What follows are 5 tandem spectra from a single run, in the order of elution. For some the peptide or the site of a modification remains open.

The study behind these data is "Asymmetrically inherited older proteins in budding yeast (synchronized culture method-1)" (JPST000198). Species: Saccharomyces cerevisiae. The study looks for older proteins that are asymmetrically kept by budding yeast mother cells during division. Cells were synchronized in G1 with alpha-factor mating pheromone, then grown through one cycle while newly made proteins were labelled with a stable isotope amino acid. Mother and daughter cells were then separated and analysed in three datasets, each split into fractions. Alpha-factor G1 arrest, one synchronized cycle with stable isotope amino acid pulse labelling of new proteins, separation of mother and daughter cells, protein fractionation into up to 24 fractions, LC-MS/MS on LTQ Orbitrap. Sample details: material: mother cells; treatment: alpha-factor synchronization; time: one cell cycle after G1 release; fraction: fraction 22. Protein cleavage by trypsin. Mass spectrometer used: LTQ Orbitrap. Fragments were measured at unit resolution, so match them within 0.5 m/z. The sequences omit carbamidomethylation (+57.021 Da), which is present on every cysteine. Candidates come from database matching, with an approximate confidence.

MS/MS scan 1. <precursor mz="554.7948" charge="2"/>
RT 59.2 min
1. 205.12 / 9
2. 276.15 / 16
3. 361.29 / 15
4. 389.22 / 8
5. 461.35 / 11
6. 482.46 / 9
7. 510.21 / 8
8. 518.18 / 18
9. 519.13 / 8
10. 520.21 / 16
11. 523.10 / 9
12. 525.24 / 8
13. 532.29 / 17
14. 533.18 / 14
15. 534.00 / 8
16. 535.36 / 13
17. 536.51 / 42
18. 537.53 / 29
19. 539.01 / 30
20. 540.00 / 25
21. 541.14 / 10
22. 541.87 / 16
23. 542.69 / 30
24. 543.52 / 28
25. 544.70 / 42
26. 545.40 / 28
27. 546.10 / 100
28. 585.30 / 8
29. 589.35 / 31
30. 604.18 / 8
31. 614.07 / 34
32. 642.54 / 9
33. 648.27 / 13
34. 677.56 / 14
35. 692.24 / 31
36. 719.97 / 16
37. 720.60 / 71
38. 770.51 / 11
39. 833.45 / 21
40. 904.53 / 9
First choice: FGAIMQSNLK [high]
Elemental formula: C49H81N13O14S | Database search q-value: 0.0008 | Protein: Leucine carboxyl methyltransferase 1 (PPM1, Q04081)
Ion assignments:
* 205.12 = b2
* 276.15 = b3
* 389.22 = b4
* 461.35 = y4
* 520.21 = b5
* 546.10 = parent-H2O 2+
* 589.35 = y5
* 648.27 = b6
* 720.60 = y6
* 833.45 = y7
* 904.53 = y8

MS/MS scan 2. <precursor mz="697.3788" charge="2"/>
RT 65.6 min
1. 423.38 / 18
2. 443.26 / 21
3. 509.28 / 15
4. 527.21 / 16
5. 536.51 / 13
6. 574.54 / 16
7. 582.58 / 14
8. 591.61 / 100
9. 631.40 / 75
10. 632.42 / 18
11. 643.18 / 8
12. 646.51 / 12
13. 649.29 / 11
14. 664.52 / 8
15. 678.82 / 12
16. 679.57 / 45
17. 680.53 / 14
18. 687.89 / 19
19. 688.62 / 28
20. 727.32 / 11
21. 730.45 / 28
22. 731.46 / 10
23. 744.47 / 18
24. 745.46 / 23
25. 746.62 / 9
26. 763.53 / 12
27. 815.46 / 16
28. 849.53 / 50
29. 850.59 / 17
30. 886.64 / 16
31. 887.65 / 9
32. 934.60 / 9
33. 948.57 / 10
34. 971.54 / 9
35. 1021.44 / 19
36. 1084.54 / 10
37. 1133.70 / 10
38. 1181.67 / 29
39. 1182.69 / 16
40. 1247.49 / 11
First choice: IVCSNNGLILYK [high]
Elemental formula: C62H104N16O18S | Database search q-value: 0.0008 | Protein: Protein DIA1 (DIA1, P54005)
Ion assignments:
* 423.38 = y3
* 536.51 = y4
* 574.54 = b5
* 591.61 = y10 2+
* 631.40 = y5-H2O
* 632.42 = y5-H2O isotope
* 727.32 = b7-H2O
* 745.46 = b7
* 746.62 = b7 isotope
* 934.60 = y8
* 971.54 = b9
* 1021.44 = y9
* 1084.54 = b10
* 1181.67 = y10
* 1182.69 = y10 isotope

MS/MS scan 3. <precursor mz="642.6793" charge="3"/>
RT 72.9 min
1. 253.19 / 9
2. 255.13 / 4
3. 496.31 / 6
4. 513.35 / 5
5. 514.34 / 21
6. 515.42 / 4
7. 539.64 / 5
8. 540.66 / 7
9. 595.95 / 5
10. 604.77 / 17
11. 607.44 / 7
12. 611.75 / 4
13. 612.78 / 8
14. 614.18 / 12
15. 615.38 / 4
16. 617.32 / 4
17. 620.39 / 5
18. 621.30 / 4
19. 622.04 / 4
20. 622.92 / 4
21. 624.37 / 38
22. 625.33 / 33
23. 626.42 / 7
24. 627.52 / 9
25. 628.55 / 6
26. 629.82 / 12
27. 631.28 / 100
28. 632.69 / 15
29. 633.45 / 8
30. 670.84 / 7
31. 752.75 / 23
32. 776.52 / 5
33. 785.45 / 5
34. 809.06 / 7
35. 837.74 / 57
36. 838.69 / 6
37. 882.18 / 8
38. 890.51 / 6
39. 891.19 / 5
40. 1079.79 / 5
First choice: DHGLYNFPSSVRPVPLK [high]
Elemental formula: C89H136N24O24 | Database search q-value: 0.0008 | Protein: RQC trigger complex helicase SLH1 (SLH1, P53327)
Ion assignments:
* 253.19 = b2
* 540.66 = y10 2+
* 604.77 = y16 3+ or y11-H2O 2+
* 614.18 = y11 2+
* 670.84 = y12 2+
* 752.75 = y13 2+
* 776.52 = b14-H2O 2+
* 785.45 = b14 2+
* 809.06 = y14 2+
* 837.74 = y15 2+
* 890.51 = b16 2+
* 1079.79 = y10

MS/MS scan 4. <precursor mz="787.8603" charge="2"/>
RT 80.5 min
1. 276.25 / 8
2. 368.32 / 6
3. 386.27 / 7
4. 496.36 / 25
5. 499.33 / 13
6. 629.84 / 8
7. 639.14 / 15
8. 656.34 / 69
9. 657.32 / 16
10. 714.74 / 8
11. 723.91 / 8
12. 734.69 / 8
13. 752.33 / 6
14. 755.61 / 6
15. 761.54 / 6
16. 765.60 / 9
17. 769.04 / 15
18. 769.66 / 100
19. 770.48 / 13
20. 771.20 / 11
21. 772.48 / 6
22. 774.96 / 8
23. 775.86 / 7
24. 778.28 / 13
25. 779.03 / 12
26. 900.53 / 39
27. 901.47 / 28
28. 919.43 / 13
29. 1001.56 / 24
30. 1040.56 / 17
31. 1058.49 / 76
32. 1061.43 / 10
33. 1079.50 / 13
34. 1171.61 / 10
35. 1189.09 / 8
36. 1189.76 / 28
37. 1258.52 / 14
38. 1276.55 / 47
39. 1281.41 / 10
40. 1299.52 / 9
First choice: GAGLSMGTMICGYTR [high]
Elemental formula: C64H107N19O21S3 | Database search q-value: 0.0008 | Protein: Proteasome subunit beta type-5 (PRE2, P30656)
Ion assignments:
* 276.25 = y2
* 368.32 = b5-H2O
* 386.27 = b5
* 496.36 = y4
* 499.33 = b6-H2O
* 629.84 = y11-H2O 2+
* 639.14 = y11 2+ or y5-NH3
* 656.34 = y5
* 723.91 = y13 2+
* 752.33 = y6-NH3
* 769.66 = y6
* 770.48 = y6 isotope
* 900.53 = y7
* 919.43 = b10
* 1001.56 = y8
* 1040.56 = y9-H2O
* 1058.49 = y9
* 1061.43 = b11-H2O
* 1079.50 = b11
* 1171.61 = y10-H2O
* 1189.76 = y10
* 1258.52 = y11-H2O
* 1276.55 = y11
* 1281.41 = b13-H2O
* 1299.52 = b13

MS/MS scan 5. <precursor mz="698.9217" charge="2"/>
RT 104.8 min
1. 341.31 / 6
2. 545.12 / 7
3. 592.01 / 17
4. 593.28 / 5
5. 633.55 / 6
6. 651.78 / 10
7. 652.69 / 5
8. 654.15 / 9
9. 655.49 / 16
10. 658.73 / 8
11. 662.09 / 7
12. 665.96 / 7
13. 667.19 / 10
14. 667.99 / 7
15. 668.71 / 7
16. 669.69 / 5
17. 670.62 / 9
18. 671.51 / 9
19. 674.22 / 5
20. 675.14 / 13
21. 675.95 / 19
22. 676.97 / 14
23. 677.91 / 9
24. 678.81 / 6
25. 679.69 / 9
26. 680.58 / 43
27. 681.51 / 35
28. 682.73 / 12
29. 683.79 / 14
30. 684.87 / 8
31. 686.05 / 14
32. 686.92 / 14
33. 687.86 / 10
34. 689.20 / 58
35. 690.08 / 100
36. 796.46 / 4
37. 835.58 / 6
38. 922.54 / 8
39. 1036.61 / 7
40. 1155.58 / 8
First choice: unknown